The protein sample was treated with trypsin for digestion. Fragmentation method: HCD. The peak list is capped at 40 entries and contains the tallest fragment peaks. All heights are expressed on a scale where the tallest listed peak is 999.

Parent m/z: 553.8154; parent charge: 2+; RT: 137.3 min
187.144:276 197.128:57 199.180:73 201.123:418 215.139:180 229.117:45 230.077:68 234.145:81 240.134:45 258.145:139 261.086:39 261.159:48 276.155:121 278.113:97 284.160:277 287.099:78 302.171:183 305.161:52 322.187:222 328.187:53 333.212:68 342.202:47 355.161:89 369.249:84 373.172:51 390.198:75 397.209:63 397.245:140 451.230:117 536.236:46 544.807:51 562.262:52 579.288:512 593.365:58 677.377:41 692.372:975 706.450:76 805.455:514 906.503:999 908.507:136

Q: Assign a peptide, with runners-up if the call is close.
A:
1) SLTLLQEFR, 0.99

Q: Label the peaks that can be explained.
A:
187.144	internal-LT-CO
197.128	internal-LT-H2O
201.123	b2
215.139	internal-LT
284.160	b3-H2O
302.171	b3
305.161	y2-NH3
322.187	y2
397.245	b4-H2O
451.230	y3
544.807	p-H2O++
562.262	y4-NH3
579.288	y4
692.372	y5
805.455	y6
906.503	y7
Probable co-eluting peptide: DNGILFIVSK (2+, m/z 553.32): b2 230.077, y2 234.145, b3 287.099, y3 333.212, y5 593.365, y6 706.450